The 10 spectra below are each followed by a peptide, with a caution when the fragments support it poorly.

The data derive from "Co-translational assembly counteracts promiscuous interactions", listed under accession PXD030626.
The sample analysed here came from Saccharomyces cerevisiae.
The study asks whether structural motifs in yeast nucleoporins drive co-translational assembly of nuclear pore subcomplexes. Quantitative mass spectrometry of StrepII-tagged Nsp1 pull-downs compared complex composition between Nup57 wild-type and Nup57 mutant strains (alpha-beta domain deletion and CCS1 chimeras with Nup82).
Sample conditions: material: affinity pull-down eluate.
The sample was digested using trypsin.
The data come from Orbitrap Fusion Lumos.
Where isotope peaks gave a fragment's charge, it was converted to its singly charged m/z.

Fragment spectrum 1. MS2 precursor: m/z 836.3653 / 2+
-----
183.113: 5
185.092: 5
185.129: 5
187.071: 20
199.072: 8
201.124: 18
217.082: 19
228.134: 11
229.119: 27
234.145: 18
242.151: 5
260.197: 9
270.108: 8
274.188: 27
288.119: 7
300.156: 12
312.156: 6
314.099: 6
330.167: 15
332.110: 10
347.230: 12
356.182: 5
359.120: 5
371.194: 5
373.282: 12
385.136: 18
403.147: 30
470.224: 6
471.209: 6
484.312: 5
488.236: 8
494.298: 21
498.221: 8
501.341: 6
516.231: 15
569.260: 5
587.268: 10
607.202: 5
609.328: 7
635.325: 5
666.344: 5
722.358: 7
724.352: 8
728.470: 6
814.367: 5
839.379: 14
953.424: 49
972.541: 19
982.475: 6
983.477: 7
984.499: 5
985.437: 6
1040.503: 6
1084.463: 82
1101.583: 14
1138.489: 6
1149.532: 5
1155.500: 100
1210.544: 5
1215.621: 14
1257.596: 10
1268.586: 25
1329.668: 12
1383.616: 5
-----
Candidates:
1) ADTDLAMNDDDFLSK as its M+1 isotope (prob. 99%)
Modified residues: none
Backbone bonds with an ion: 12 of 14
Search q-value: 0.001
Stretches of unproven order: A1-D2, S14-K15
Fragment matches: internal LS-H2O = 183.113; internal LA = 185.129; b(2) = 187.071; internal DT-H2O = 199.072; internal LS = 201.124; internal DT = 217.082; internal DL = 229.119; y(2) = 234.145; b(3)-H2O = 270.108; b(3) = 288.119; internal DLA = 300.156; internal TDL-H2O = 312.156; internal DTD-H2O = 314.099; internal TDL = 330.167; internal DTD = 332.110; y(3) = 347.230; b(4)-H2O = 385.136; b(4) = 403.147; a(5) = 488.236; y(4) = 494.298; b(5)-H2O = 498.221; b(5) = 516.231; b(6)-H2O = 569.260; b(6) = 587.268; y(5) = 609.328; y(6) = 724.352; y(7) = 839.379; y(8) = 953.424; y(9) = 1084.463; y(10) = 1155.500; y(11) = 1268.586; y(12) = 1383.616

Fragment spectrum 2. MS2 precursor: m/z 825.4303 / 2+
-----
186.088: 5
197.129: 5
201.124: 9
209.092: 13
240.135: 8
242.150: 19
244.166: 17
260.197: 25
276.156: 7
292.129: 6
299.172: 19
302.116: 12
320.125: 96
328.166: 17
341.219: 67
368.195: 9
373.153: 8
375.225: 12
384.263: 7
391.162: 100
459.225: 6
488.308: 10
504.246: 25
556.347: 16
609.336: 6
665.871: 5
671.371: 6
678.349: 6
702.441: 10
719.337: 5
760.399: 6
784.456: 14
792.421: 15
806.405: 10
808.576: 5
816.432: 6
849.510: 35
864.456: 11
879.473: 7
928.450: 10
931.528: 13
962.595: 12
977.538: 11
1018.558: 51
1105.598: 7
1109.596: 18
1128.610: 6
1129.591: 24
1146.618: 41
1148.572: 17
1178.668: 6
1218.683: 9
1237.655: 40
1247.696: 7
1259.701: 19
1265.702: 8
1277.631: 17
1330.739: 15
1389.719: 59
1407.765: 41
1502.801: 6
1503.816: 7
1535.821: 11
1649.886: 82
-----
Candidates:
1) [+27.9949]-YQAIQSFLDSKPPK (prob. 75%)
Fragment matches: internal IQ = 242.150; y(2) = 244.166; a(2) = 292.129; b(2)-H2O = 302.116; b(2) = 320.125; y(3) = 341.219; b(3)-H2O = 373.153; b(3) = 391.162; b(4) = 504.246; y(5) = 556.347; y(12)++ = 665.871; y(6) = 671.371; b(6) = 719.337; y(7) = 784.456; parent-H2O++ = 816.432; y(8) = 931.528; y(9) = 1018.558; y(10)-H2O = 1128.610; y(10)-NH3 = 1129.591; y(10) = 1146.618; y(11) = 1259.701; y(12) = 1330.739

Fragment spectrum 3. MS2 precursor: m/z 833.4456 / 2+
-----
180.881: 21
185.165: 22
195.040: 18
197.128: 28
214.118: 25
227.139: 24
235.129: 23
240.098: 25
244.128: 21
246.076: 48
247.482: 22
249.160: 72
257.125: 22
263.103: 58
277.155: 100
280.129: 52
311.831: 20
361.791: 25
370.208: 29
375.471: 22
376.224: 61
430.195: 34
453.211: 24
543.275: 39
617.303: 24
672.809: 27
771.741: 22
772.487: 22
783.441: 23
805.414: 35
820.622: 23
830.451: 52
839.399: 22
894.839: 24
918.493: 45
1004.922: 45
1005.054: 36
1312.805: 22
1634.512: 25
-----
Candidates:
1) LYVISDNIIQQVNF (prob. 90%)
Modified residues: none
Backbone bonds with an ion: 5 of 13
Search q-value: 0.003
Stretches of unproven order: L1-Y2, I4-N7, I9-V12, N13-F14
Fragment matches: a(2) = 249.160; y(2)-NH3 = 263.103; b(2) = 277.155; y(2) = 280.129; internal IQQ = 370.208; b(3) = 376.224; internal ISDN = 430.195; b(7) = 805.414; b(8) = 918.493

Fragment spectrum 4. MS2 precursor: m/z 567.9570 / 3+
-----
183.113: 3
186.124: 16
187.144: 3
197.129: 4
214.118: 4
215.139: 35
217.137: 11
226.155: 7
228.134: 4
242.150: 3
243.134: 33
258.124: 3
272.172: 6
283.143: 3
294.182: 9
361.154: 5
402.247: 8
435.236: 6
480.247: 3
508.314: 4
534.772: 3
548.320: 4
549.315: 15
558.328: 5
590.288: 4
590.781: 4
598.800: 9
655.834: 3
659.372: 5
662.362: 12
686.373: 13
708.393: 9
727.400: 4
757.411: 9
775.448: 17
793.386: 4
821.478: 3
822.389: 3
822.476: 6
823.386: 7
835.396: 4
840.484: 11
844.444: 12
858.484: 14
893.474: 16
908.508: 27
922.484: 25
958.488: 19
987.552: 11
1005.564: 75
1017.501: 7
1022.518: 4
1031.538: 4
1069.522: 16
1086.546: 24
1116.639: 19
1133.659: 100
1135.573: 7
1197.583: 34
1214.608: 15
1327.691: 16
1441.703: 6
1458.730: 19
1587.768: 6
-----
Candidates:
1) LEMLQQNSAHFLNR as its M+1 isotope (prob. 99%)
Modified residues: none
Backbone bonds with an ion: 11 of 13
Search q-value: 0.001
Stretches of unproven order: L12-R14
Fragment matches: a(2) = 215.139; b(2) = 243.134; y(3) = 402.247; y(9)-H2O++ = 534.772; y(4) = 549.315; y(10)-H2O++ = 598.800; y(11)-NH3++ = 655.834; y(5) = 686.373; y(6) = 757.411; y(7) = 844.444; y(8) = 958.488; y(9)-NH3 = 1069.522; y(9) = 1086.546; y(10)-NH3 = 1197.583; y(10) = 1214.608; y(11) = 1327.691; y(12)-NH3 = 1441.703; y(12) = 1458.730; y(13) = 1587.768

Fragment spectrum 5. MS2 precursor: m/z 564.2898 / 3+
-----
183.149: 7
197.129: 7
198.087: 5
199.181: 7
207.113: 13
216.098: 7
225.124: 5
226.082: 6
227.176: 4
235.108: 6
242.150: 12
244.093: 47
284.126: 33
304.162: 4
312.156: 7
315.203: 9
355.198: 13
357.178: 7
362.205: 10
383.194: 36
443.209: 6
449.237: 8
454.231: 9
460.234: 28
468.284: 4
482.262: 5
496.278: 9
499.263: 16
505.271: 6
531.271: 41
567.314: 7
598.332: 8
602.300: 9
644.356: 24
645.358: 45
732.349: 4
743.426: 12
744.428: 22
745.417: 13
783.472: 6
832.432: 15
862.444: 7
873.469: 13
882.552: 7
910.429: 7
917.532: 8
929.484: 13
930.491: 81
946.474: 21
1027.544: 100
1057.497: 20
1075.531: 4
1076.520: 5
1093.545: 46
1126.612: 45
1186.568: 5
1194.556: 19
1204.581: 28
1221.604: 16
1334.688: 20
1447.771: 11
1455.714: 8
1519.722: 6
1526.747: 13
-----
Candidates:
1) N[+0.9840]QILQFNSFVHSQK (prob. 85%)
2) NQ[+0.9840]ILQFNSFVHSQK (prob. 10%)
Same sequence; the site is what is uncertain.
Modified residues: deamidation on N1
Backbone bonds with an ion: 8 of 13
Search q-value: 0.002
Stretches of unproven order: N1-Q2, Q5-N7, S12-K14
Fragment matches (first sequence): a(2) = 216.098; b(2)-H2O = 226.082; b(2) = 244.093; b(3) = 357.178; y(3) = 362.205; y(4) = 499.263; y(5) = 598.332; y(10)-H2O++ = 602.300; y(7) = 832.432; b(8) = 946.474; b(9)-H2O = 1075.531; y(10)-NH3 = 1204.581; y(10) = 1221.604; y(11) = 1334.688; y(12) = 1447.771; b(13)-H2O = 1526.747

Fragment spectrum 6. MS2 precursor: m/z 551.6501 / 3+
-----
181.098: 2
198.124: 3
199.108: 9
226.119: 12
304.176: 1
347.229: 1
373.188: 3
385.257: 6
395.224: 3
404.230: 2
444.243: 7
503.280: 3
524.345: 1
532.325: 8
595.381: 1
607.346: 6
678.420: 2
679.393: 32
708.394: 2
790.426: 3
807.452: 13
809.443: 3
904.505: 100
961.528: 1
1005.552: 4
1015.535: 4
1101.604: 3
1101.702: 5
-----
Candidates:
1) TPVLLATFTTPYSIK as its M+1 isotope (prob. 90%)
Modified residues: none
Backbone bonds with an ion: 7 of 14
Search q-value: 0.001
Stretches of unproven order: T1-P2, V3-L5, T7-F8, P11-Y12, S13-K15
Fragment matches: b(2)-H2O = 181.098; b(2) = 199.108; y(5)++ = 304.176; y(3) = 347.229; b(5) = 524.345; b(6) = 595.381; y(5) = 607.346; b(7)-H2O = 678.420; y(6) = 708.394; y(7) = 809.443

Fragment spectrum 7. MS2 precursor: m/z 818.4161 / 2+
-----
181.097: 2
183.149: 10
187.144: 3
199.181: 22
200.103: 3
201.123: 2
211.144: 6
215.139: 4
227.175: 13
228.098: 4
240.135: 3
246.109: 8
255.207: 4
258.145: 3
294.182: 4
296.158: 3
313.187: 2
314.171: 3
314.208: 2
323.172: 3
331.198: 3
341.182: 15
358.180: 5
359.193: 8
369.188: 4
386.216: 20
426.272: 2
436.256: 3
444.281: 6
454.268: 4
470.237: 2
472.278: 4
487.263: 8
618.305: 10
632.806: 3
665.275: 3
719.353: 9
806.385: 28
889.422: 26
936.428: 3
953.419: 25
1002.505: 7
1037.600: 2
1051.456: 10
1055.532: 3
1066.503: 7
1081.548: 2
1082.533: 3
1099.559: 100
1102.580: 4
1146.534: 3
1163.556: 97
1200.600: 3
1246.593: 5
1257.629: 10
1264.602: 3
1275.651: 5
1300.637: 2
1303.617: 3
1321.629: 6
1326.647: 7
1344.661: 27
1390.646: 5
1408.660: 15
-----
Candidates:
1) LLSGTPIM[+15.9949]STMTPNR as its M+1 isotope (prob. 99%)
Modified residues: oxidation on M8
Backbone bonds with an ion: 11 of 14
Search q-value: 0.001
Stretches of unproven order: P13-R15
Fragment matches: internal PI-CO = 183.149; a(2) = 199.181; internal LS = 201.123; internal PI = 211.144; b(2) = 227.175; internal SGT-H2O = 228.098; internal LSG-H2O = 240.135; internal SGT = 246.109; internal LSG = 258.145; b(3) = 314.208; internal PIM[+15.9949] = 358.180; internal LSGT = 359.193; y(3)-NH3 = 369.188; y(3) = 386.216; a(5) = 444.281; b(5)-H2O = 454.268; y(4)-NH3 = 470.237; b(5) = 472.278; y(4) = 487.263; y(5) = 618.305; y(11)++ = 632.806; y(6) = 719.353; y(7) = 806.385; y(8)-CH4SO = 889.422; y(8) = 953.419; y(9)-CH4SO = 1002.505; y(9) = 1066.503; y(10)-CH4SO = 1099.559; y(10)-NH3 = 1146.534; y(10) = 1163.556; y(11)-CH4SO = 1200.600; y(11)-H2O = 1246.593; y(12)-CH4SO = 1257.629; y(11) = 1264.602; y(12)-H2O = 1303.617; y(12) = 1321.629; y(13)-CH4SO = 1344.661; y(13)-H2O = 1390.646; y(13) = 1408.660

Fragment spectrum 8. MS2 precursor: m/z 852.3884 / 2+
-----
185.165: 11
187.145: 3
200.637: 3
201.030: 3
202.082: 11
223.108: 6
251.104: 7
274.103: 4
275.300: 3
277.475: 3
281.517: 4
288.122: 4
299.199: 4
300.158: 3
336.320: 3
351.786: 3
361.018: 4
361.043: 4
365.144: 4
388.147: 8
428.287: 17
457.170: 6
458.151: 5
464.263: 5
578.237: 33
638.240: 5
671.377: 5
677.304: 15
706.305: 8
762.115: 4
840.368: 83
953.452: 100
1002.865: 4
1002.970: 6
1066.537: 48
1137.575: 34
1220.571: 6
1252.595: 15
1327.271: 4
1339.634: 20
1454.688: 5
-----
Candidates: unknown

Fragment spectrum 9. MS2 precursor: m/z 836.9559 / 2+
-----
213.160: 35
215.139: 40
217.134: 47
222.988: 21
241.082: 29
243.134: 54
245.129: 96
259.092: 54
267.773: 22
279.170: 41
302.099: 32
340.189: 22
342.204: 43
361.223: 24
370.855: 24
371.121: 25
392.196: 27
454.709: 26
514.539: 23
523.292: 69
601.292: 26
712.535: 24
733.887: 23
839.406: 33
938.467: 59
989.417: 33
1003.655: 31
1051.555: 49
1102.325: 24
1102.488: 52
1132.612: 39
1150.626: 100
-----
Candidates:
1) QHAGSLSSAVLVPFFL (prob. 90%)
Modified residues: none
Backbone bonds with an ion: 5 of 15
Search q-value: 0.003
Stretches of unproven order: Q1-A9, P13-F14, F15-L16
Fragment matches: y(2) = 279.170; internal PFF = 392.196; y(4) = 523.292; b(9) = 839.406; b(10) = 938.467; b(11) = 1051.555; b(12)-H2O = 1132.612; b(12) = 1150.626

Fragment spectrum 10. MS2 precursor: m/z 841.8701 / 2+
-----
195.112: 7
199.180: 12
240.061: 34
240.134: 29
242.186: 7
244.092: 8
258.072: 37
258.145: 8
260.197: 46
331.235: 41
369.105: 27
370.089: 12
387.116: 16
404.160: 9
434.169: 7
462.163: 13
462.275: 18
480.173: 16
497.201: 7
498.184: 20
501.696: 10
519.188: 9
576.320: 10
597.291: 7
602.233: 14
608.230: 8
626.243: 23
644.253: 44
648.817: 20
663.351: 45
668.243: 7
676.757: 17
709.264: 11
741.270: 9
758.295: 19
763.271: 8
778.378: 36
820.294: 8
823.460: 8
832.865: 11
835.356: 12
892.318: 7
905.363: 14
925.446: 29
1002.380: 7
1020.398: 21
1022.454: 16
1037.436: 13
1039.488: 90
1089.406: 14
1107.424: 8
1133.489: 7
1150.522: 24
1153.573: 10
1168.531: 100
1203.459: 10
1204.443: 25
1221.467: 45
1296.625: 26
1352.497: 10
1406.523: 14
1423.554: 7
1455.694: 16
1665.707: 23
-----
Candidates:
1) [+27.9949]-DNEKENFDSNMAIK (prob. 70%)
Fragment matches: b(2)-H2O = 240.061; internal EK-H2O = 240.134; y(2)-H2O = 242.186; internal NE = 244.092; b(2) = 258.072; internal EK = 258.145; y(2) = 260.197; y(3) = 331.235; b(3)-H2O = 369.105; b(3)-NH3 = 370.089; b(3) = 387.116; internal SNMA = 404.160; y(4) = 462.275; b(4)-H2O = 497.201; b(4)-NH3 = 498.184; b(8)-H2O++ = 501.696; y(5) = 576.320; b(10)-H2O++ = 602.233; b(5)-H2O = 626.243; b(5) = 644.253; y(11)++ = 648.817; y(6) = 663.351; b(11)-NH3++ = 668.243; b(11)++ = 676.757; b(6)-NH3 = 741.270; b(6) = 758.295; y(7) = 778.378; parent-H2O++ = 832.865; b(7) = 905.363; y(8) = 925.446; b(8)-H2O = 1002.380; b(8) = 1020.398; y(9)-NH3 = 1022.454; y(9) = 1039.488; b(9)-H2O = 1089.406; b(9) = 1107.424; y(10)-H2O = 1150.522; y(10) = 1168.531; b(10)-H2O = 1203.459; b(10)-NH3 = 1204.443; b(10) = 1221.467; y(11) = 1296.625; b(11) = 1352.497; b(12)-NH3 = 1406.523; b(12) = 1423.554